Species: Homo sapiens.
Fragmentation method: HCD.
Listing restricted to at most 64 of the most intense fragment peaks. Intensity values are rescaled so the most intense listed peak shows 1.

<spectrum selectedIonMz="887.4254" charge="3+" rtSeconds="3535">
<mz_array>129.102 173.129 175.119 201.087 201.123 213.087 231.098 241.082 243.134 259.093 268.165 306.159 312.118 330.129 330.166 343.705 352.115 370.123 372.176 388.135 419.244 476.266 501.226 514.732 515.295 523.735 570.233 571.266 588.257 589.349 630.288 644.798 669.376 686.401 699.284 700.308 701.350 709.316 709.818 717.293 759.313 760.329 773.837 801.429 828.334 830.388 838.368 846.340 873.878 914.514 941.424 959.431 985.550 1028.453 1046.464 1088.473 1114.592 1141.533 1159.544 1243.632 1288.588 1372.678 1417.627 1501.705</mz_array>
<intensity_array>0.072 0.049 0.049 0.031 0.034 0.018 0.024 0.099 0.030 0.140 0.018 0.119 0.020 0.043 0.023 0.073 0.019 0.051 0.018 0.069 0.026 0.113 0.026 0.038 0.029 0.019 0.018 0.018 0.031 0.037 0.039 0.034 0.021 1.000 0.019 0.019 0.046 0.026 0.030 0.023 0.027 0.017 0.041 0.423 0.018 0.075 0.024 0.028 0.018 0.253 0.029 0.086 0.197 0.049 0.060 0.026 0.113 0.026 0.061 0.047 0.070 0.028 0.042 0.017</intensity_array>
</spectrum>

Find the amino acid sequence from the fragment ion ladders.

At charge 3+, a precursor m/z of 887.4254 gives a neutral mass of 2659.254 Da.

Beginning at water plus a proton (19.018), read the y ions from the C-terminus:
y1 175.119: +156.101 = R
y2 306.159: +131.040 = M
y3 419.244: +113.085 = L/I
y4 476.266: +57.022 = G
y5 589.349: +113.083 = L/I
y6 686.401: +97.052 = P
y7 801.429: +115.028 = D
y8 914.514: +113.085 = L/I
y9 985.550: +71.036 = A
y10 1114.592: +129.042 = E
y11 1243.632: +129.040 = E
y12 1372.678: +129.046 = E
Delta (MH+ - last y): 1287.58 = a gap, not read here

b ladder, starting at 1.007 for a proton, read from the N-terminus:
b2 201.123: +200.116 = a gap that fits L/I + S, or T + V (order open)
b? 701.350: +500.227 = a gap, not read here
b? 830.388: +129.038 = E
b? 959.431: +129.043 = E
b? 1046.464: +87.033 = S
b? 1159.544: +113.080 = L/I
b? 1288.588: +129.044 = E
b? 1417.627: +129.039 = E

Together the steps give (200.116 Da)(500.227 Da)EESLEEEEALDPLGLMR, with each open stretch written as its mass. Any L could be I.

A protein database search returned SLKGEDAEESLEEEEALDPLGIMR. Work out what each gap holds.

The gap of 200.116 is SL, calculated 200.116.
The gap of 500.227 is KGEDA, calculated 500.223.
Peptide mass: 2659.253 Da (calculated).

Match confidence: near certain
Peak labels:
173.129  a2
175.119  y1
201.087  int. AE
201.123  b2
213.087  int. DP
231.098  int. EE-CO
241.082  int. EE-H2O
243.134  int. LE
259.093  int. EE
268.165  int. PLG
306.159  y2
312.118  int. AEE-H2O
330.129  int. AEE
330.166  int. ESL
343.705  y6 2+
370.123  int. EEE-H2O
372.176  int. LEE
388.135  int. EEE
419.244  y3
476.266  y4
514.732  b10-H2O 2+
523.735  b10 2+
571.266  b11-H2O 2+
589.349  y5
644.798  b12 2+
669.376  y6-NH3
686.401  y6
700.308  b13-H2O 2+
701.350  b7
709.316  b13 2+
709.818  b13 2+ 13C
773.837  b14 2+
801.429  y7
830.388  b8
838.368  b15 2+
873.878  b16 2+
914.514  y8
941.424  b9-H2O
959.431  b9
985.550  y9
1028.453  b10-H2O
1046.464  b10
1114.592  y10
1141.533  b11-H2O
1159.544  b11
1243.632  y11
1288.588  b12
1372.678  y12
1417.627  b13